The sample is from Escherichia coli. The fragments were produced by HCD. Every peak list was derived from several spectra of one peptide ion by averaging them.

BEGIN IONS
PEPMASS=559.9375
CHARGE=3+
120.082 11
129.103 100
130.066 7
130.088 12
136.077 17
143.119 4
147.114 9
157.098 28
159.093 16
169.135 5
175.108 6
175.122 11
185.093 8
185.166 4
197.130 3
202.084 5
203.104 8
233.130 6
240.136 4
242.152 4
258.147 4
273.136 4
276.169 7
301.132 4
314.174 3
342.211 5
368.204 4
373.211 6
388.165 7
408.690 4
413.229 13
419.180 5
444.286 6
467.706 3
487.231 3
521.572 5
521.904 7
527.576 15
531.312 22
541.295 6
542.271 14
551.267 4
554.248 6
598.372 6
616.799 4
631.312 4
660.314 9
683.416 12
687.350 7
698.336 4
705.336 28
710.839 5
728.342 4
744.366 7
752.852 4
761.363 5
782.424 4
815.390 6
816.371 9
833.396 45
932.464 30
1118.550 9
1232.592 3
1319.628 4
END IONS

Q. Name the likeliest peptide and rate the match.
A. GVTTSNWVQYEHTR
Probability correct: 99%

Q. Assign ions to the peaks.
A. {"129.103": "a_2", "833.396": "y_6", "932.464": "y_7", "157.098": "b_2", "705.336": "y_5", "136.077": "imm(Y)", "159.093": "imm(W)", "542.271": "y_4", "413.229": "y_3", "175.122": "y_1", "1118.550": "y_8", "660.314": "y_10 2+", "816.371": "y_6-NH3", "203.104": "int TT", "185.093": "int TT-H2O", "276.169": "y_2", "388.165": "int SNW", "815.390": "y_6-H2O", "175.108": "int TT-CO", "761.363": "y_12 2+", "202.084": "int SN", "710.839": "y_11 2+", "240.136": "b_3-H2O", "258.147": "b_3", "752.852": "y_12-NH3 2+", "1319.628": "y_10", "551.267": "y_8-NH3 2+", "273.136": "int NW-CO", "728.342": "b_7-H2O", "408.690": "y_6-NH3 2+", "616.799": "y_9 2+", "301.132": "int NW", "487.231": "int SNWV", "1232.592": "y_9"}

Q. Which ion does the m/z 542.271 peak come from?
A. That peak, m/z 542.271, is y_4: the last 4 residues (EHTR), charge 1+.

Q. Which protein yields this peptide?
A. Ferrienterobactin receptor (fepA, P05825), residues 322 to 335.